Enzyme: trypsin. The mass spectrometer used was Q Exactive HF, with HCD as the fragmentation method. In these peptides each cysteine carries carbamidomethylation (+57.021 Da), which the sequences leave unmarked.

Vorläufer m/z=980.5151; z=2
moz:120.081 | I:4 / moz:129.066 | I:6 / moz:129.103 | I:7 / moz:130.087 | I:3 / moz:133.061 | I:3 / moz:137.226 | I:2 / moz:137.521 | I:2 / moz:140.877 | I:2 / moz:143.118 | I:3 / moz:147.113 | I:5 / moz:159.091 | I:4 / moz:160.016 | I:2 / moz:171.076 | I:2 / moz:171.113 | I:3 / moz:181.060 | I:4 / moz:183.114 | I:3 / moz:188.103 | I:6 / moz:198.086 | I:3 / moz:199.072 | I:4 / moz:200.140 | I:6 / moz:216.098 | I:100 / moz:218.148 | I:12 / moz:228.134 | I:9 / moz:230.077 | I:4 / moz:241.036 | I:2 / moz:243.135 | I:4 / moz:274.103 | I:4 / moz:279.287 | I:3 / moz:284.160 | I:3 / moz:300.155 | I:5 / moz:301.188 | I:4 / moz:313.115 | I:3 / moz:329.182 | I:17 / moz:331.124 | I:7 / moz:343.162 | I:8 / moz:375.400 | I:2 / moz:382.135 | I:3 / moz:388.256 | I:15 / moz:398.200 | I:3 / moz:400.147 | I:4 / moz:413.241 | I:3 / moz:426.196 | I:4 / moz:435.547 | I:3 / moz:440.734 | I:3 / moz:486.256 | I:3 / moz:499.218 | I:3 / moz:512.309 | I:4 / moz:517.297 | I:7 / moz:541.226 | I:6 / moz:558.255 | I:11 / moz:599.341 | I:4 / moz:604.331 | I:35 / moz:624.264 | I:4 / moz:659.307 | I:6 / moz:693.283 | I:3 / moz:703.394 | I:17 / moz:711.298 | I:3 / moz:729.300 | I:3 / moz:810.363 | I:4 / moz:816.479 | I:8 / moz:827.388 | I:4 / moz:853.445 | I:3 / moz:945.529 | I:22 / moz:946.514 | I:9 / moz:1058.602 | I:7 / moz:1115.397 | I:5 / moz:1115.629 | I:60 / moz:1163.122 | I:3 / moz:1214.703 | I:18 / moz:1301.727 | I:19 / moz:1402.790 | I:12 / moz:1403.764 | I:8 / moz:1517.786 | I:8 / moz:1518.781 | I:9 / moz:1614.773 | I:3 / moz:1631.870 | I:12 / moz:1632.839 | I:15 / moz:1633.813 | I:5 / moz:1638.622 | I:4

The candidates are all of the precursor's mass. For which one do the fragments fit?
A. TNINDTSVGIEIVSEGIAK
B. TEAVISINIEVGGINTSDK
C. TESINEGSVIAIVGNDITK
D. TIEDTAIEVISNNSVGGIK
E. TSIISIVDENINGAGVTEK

TNINDTSVGIEIVSEGIAK, listed as A.

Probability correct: 99%
Explained peaks: 147.113 is y1 | 218.148 is y2 | 388.256 is y4 | 517.297 is y5 | 604.331 is y6 | 703.394 is y7 | 816.479 is y8 | 945.529 is y9 | 1058.602 is y10 | 1115.629 is y11 | 1214.703 is y12 | 1301.727 is y13 | 1402.790 is y14 | 1517.786 is y15 | 1631.870 is y16 | 216.098 is b2 | 329.182 is b3 | 558.255 is b5 | 659.307 is b6 | 129.103 is y1-H2O | 130.087 is y1-NH3 | 200.140 is y2-H2O | 599.341 is y12-NH3++ | 198.086 is b2-H2O | 199.072 is b2-NH3 | 426.196 is b4-NH3 | 541.226 is b5-NH3 | 729.300 is b7-NH3 | 827.388 is b8-H2O | 188.103 is a2 | 301.188 is a3 | 143.118 is int. GI-CO | 171.113 is int. GI | 228.134 is int. NI | 230.077 is int. ND | 243.135 is int. IE | 274.103 is int. SEG | 300.155 is int. GIE | 313.115 is int. NDT-H2O | 331.124 is int. NDT | 343.162 is int. IND | 413.241 is int. GIEI | 1518.781 is y15 isotope